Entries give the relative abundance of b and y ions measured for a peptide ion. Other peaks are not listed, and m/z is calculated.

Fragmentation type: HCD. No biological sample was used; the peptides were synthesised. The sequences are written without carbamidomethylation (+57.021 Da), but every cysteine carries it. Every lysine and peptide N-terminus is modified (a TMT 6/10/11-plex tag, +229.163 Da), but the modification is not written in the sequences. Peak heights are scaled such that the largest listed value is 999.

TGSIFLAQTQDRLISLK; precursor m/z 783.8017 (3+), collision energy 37
331.2179 244 b1
376.2757 799 y1
388.2393 111 b2
475.2714 355 b3
479.8342 999 y6^2+
489.3598 222 y2
576.3918 644 y3
588.3555 400 b4
601.3770 89 y8^2+
689.4759 333 y4
735.4238 511 b5
751.4486 222 y11^2+
774.4226 355 b12^2+
802.5599 200 y5
807.9907 133 y12^2+
830.9647 89 b13^2+
848.5079 377 b6
881.5248 333 y13^2+
887.5067 67 b14^2+
919.5450 244 b7
931.0227 133 b15^2+
938.0669 133 y14^2+
958.6611 89 y6
987.5647 133 b16^2+
1010.0936 333 y16^2+

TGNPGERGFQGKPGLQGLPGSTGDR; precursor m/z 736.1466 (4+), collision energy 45
175.1190 999 y1
290.1459 30 y2
331.2179 130 b1
345.1643 90 y7^2+
347.1674 80 y3
388.2393 150 b2
448.2150 70 y4
471.2538 90 b7^2+
499.7645 10 b8^2+
502.2823 699 b3
535.2471 100 y5
563.3142 100 b12^3+
573.2987 20 b9^2+
592.2686 260 y6
595.6651 10 b13^3+
614.6722 90 b14^3+
652.3669 90 b15^3+
656.3565 140 b5
665.8387 50 b11^2+
689.3213 929 y7
695.0532 170 b16^3+
714.0603 220 b17^3+
719.7291 20 y19^3+
751.7550 50 b18^3+
785.3991 190 b6
802.4053 150 y8
806.4544 20 y14^2+
814.1013 20 y22^3+
834.9651 40 y15^2+
844.4677 80 b12^2+
859.4268 320 y9
898.9944 40 y16^2+
921.5048 50 b14^2+
941.5002 30 b7
978.0468 50 b15^2+
987.4854 150 y10
998.5217 30 b8
1001.0394 50 y18^2+
1042.0760 30 b16^2+
1070.5868 30 b17^2+
1100.5695 90 y11
1143.6112 30 y20^2+
1145.5901 20 b9
1157.5909 90 y12
1220.6483 30 y22^2+
1254.6437 400 y13
1273.6487 20 b10
1306.1805 30 y24^2+
1330.6702 90 b11

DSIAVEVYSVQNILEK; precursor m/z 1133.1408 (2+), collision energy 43
345.1971 500 b1
376.2757 310 y1
432.2292 819 b2
505.3183 180 y2
545.3132 679 b3
616.3503 999 b4
618.4024 160 y3
715.4188 480 b5
731.4865 50 y4
844.4614 789 b6
943.5298 250 b7
973.5880 30 y6
1072.6564 10 y7
1106.5931 70 b8
1159.6884 10 y8
1193.6251 40 b9

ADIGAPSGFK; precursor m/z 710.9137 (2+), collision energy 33
301.2073 220 b1
376.2757 230 y1
382.7289 30 y5^2+
416.2343 999 b2
523.3442 70 y2
529.3184 290 b3
580.3656 140 y3
586.3398 310 b4
657.3769 609 b5
667.3976 50 y4
754.4297 20 b6
764.4504 889 y5
835.4875 120 y6
841.4617 40 b7
892.5090 370 y7
898.4832 30 b8
1005.5930 280 y8
1045.5516 60 b9
1120.6200 130 y9

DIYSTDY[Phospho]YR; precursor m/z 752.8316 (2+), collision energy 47
175.1190 490 y1
338.1823 80 y2
345.1971 999 b1
458.2812 270 b2
581.2119 140 y3
621.3445 100 b3
696.2389 20 y4
708.3766 40 b4
884.3186 10 y6
924.4512 70 b6